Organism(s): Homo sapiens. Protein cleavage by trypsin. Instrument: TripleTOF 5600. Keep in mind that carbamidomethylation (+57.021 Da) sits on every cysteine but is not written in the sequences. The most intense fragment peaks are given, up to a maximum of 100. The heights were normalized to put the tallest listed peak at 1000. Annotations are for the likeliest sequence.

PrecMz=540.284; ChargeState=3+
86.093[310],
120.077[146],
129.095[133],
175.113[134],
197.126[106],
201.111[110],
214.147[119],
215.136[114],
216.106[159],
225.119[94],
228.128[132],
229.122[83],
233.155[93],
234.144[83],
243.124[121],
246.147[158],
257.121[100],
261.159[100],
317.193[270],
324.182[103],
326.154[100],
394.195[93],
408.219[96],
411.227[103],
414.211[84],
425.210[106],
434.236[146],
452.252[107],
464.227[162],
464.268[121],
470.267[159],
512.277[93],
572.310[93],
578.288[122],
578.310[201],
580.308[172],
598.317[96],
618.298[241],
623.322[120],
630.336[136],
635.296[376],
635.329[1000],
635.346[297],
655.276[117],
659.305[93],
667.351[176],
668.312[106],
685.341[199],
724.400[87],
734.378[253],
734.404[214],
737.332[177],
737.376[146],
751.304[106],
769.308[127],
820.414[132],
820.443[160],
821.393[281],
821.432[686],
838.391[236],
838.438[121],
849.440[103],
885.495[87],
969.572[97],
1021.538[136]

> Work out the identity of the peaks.
- a_2, 215.14
- b_2-H2O, 225.12
- y_3, 317.19
- y_8²⁺, 411.23
- b_4-H2O, 452.25
- y_4, 464.27
- b_4, 470.27
- y_5, 578.31
- b_5-H2O, 580.31
- b_5, 598.32
- y_6-NH3, 618.30
- y_12-H2O²⁺, 630.34
- y_6, 635.33
- b_6-H2O, 667.35
- b_6-NH3, 668.31
- b_6, 685.34
- y_7, 734.40
- y_8, 821.43
- y_10, 1021.54

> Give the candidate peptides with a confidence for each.
#1 EIVQQSLSVGNFAAR (99%)

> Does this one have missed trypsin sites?
No, none.

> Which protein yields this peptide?
BEN domain-containing protein 3 (BEND3, Q5T5X7), residues 728 to 742.